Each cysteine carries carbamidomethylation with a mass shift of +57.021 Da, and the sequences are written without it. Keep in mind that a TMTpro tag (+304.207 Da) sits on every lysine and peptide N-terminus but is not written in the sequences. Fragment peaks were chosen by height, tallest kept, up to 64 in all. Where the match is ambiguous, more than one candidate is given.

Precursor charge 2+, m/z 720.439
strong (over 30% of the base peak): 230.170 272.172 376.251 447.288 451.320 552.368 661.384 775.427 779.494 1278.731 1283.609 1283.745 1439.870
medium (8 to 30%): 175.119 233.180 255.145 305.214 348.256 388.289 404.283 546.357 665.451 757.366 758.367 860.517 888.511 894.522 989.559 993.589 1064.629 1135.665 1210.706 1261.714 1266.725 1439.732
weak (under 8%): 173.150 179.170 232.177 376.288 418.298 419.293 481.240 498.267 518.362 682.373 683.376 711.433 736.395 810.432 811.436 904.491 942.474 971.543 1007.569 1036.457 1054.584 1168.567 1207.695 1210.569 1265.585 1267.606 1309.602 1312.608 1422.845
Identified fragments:
1439.870: prec+
661.384: b4+
376.251: b1+
451.320: y1+
447.288: b2+
775.427: b5+
552.368: y2+
779.494: y4+
305.214: whole tag
888.511: b6+
546.357: b3+
894.522: y5+
348.256: a1+
989.559: b7+
665.451: y3+
1064.629: y7+
993.589: y6+
860.517: a6+
971.543: b7-H2O+
518.362: a3+
419.293: a2+
711.433: prec-H2O++
Shortlist:
1. AAVDNLTK (confidence 0.99)
Modified residues: only the fixed ones
Molecular formula: C51[13C]14H112N12[15N]4O19
Backbone bonds with an ion: 7 of 7
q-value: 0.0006
Organism: Python bivittatus
Residues whose order the peaks leave open: none

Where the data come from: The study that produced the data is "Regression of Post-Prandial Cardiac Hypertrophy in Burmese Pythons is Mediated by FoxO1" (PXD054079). Organism of origin: Python bivittatus. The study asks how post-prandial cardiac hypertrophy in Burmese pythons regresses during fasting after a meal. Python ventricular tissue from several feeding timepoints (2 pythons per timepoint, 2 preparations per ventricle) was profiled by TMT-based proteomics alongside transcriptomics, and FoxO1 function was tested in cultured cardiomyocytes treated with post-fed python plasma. The sample: material: heart ventricle tissue; mixed: pooled feeding timepoints (TMT multiplex). The peptides come from proteins digested with trypsin. The instrument used was Q Exactive HF-X. Fragments with a clear isotope pattern were recalculated as singly charged ions.